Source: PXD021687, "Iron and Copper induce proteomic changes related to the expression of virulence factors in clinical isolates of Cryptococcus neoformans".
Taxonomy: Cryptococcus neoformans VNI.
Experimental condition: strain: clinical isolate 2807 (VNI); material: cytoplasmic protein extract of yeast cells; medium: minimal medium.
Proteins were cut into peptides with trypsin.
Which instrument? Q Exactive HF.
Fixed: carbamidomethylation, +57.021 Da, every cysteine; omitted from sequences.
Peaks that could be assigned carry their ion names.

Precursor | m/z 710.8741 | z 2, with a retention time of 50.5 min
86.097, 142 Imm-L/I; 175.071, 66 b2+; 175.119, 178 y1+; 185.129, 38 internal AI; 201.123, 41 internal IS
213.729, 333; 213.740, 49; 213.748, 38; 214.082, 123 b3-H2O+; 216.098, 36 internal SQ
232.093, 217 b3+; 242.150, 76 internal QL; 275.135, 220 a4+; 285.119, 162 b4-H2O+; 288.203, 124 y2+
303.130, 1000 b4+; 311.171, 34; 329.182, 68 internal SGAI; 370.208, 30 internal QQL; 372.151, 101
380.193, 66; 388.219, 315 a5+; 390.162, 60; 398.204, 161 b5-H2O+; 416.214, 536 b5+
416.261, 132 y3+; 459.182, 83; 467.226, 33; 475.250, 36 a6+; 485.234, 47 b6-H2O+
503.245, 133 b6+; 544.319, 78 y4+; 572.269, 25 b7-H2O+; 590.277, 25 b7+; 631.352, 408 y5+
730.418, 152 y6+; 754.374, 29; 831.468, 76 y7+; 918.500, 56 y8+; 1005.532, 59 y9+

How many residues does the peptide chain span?
14 amino acid residues.

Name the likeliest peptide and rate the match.
SSGAISSTVSQQLR
Match probability: 0.99